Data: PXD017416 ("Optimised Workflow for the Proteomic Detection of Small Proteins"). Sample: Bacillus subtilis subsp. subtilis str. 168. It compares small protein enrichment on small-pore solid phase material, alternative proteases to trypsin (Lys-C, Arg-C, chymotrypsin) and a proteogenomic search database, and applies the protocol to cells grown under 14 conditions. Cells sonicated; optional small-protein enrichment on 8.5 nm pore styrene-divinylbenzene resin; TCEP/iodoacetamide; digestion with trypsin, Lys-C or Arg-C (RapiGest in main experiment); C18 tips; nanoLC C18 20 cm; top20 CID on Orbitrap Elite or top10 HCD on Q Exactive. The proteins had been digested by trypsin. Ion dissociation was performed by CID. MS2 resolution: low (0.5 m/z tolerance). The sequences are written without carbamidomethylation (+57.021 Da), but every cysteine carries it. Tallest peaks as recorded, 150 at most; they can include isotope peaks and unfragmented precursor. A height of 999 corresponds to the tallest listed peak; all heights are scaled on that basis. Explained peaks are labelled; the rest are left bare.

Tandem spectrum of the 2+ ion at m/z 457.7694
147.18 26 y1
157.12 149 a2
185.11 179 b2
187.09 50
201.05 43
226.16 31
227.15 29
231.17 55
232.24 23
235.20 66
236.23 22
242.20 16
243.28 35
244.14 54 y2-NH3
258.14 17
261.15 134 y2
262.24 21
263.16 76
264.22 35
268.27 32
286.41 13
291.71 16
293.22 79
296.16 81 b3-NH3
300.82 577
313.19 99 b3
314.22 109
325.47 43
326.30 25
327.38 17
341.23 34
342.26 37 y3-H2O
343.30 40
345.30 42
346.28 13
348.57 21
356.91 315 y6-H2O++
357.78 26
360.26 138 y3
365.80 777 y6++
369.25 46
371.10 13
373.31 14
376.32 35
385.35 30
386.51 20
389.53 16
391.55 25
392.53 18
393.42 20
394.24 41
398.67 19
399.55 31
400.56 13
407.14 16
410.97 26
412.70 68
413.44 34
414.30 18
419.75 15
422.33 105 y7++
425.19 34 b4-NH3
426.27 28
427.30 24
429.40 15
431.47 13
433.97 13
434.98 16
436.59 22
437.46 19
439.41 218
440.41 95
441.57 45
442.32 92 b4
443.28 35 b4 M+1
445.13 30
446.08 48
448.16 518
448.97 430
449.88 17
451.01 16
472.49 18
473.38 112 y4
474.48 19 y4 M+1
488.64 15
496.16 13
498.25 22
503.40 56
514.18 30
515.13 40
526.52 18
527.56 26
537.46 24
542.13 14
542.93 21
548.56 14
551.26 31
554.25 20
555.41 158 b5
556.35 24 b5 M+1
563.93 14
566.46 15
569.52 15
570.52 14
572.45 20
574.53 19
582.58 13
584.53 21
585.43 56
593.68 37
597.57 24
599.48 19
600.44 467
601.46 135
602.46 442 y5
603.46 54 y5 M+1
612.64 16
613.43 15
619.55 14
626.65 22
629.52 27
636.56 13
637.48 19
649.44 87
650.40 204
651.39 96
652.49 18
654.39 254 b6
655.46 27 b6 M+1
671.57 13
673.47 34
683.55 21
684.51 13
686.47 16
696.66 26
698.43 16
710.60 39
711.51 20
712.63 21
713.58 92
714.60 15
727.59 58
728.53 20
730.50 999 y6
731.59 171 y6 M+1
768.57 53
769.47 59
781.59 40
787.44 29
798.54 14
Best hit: ALQELVNK
Estimated confidence: 0.99
Modifications: none
Elemental formula: C40H71N11O13
Error: +1.1 ppm
Share of listed intensity explained: 43%
Bonds covered: 7 of 7
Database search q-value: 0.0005
Protein match: Thioredoxin (trxA, P14949)
Residues: 95-102
Organism: Bacillus subtilis
Measured neutral mass: 913.524 Da
Cleavage: one end was not made by the enzyme
Order taken from the database: none